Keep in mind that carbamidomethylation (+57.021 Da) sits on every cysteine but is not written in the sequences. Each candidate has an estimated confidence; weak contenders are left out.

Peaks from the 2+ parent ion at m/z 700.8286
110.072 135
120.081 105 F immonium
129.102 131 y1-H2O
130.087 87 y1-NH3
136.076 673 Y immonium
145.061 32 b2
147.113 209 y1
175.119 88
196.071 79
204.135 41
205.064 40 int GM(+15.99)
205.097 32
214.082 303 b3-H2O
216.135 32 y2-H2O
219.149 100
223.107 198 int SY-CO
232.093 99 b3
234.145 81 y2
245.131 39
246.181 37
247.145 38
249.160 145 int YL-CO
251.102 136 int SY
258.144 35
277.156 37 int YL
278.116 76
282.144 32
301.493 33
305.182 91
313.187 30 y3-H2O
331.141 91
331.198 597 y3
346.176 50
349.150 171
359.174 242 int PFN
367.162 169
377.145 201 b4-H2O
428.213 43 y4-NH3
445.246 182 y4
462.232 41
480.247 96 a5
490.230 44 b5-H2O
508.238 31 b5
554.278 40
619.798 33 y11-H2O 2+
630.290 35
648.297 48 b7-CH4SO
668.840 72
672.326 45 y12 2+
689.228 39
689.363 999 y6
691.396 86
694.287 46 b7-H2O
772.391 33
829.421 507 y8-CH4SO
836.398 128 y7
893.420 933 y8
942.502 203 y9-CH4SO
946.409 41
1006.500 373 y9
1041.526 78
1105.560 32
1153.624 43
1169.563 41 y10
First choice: GSSYLGM(+15.99)PFNPSK
Confidence: 0.99
Modifications: oxidation on M7
Formula: C62H93N15O20S
Calculated monoisotopic mass: 1399.6442 Da
Matched intensity: 79%
Bonds covered: 11 of 12
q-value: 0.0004
From protein: Geranylgeranyl transferase type-1 subunit beta (PGGT1B, F1NE58)
Taxon: Gallus gallus
Neutral mass: 1399.643 Da
Stretches of unproven order: P8-F9

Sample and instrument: The sample: organism: Gallus gallus; fraction: high-pH fraction 7. The protease here was trypsin. Peptides were fragmented with HCD and the spectra were recorded on Q Exactive.